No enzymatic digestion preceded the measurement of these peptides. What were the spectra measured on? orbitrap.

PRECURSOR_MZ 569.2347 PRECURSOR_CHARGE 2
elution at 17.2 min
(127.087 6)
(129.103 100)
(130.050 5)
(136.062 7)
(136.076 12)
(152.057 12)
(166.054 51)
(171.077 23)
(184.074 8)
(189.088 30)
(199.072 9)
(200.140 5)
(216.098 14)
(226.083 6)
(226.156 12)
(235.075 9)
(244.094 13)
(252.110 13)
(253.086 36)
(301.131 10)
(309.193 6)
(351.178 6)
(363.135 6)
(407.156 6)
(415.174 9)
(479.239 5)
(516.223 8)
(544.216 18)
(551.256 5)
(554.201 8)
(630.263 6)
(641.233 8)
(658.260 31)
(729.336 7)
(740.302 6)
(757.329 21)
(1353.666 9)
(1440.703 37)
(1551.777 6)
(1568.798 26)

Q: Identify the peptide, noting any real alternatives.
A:
* NEYHNVQSM[Oxidation] (probable)

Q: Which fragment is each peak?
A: 166.05 y1, 253.09 y2, 244.09 b2, 407.16 b3, 544.22 b4, 658.26 b5, 757.33 b6, 189.09 y2-CH4SO, 235.08 y2-H2O, 363.14 y3-H2O, 226.08 b2-H2O, 641.23 b5-NH3, 740.30 b6-NH3, 216.10 a2, 516.22 a4, 630.26 a5, 729.34 a6, 351.18 int. HNV, 415.17 int. YHN, 479.24 int. HNVQ, 136.08 Imm-Y

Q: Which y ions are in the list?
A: y1 and y2.

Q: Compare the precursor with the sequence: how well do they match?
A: The deviation from the calculated m/z of 569.2351 is -0.7 ppm.

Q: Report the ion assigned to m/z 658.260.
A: At m/z 658.260 the ion is b5, which denotes the first 5 residues (NEYHN), charge 1+.